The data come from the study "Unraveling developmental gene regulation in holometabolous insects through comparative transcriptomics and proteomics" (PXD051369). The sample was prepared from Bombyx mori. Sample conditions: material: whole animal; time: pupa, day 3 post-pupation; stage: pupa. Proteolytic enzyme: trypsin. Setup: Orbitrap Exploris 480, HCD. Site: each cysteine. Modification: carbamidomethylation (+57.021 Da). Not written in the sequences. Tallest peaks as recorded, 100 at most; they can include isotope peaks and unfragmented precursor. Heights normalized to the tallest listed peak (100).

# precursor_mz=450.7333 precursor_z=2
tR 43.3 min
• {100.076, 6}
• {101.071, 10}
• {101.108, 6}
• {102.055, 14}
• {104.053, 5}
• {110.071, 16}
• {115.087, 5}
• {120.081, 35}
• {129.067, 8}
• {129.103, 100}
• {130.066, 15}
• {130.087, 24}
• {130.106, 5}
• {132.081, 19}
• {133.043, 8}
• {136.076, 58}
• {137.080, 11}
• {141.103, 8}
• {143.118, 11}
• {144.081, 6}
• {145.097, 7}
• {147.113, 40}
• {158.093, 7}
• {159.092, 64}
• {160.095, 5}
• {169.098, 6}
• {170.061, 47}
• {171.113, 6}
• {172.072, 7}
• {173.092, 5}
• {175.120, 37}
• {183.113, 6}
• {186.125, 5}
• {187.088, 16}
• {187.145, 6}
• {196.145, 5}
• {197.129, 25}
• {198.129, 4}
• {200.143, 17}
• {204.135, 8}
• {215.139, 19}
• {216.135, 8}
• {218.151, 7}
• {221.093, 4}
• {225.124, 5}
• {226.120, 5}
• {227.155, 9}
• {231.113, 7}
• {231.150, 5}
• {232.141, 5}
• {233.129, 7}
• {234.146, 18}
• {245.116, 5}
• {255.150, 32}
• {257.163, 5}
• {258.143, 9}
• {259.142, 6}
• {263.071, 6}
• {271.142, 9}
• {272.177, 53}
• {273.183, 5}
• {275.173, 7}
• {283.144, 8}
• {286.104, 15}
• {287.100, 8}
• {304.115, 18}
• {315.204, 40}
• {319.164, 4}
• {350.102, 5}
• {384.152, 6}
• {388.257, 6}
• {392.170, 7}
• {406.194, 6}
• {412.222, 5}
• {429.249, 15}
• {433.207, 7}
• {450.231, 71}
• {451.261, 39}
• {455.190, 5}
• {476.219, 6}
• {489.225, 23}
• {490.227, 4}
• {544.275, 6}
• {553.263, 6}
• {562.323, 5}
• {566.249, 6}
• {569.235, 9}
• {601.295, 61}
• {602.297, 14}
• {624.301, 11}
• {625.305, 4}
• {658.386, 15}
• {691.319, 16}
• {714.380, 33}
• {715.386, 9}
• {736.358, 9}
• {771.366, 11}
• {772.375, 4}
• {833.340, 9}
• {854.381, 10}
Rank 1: WIGDNPAK
Confidence: secure
Modifications: none | Theoretical neutral mass: 899.4501 Da | Precursor mass error: +2.1 ppm | Species: Bombyx mori | Neutral mass: 899.452 Da | Order not fixed by the main ion series: none
Ions assigned: 147.113 -> y(1) +K, 218.151 -> y(2) +A, 315.204 -> y(3) +P, 429.249 -> y(4) +N, 544.275 -> y(5) +D, 601.295 -> y(6) +G, 714.380 -> y(7) +I, 129.103 -> y(1)-H2O, 130.087 -> y(1)-NH3, 412.222 -> y(4)-NH3, 569.235 -> b(5)-NH3, 272.177 -> a(2), 287.100 -> internal GDN, 384.152 -> internal GDNP, 101.108 -> imm(K), 159.092 -> imm(W), 130.106 -> y(1)-H2O M+1, 160.095 -> imm(W) M+1, 273.183 -> a(2) M+1, 602.297 -> y(6) M+1, 715.386 -> y(7) M+1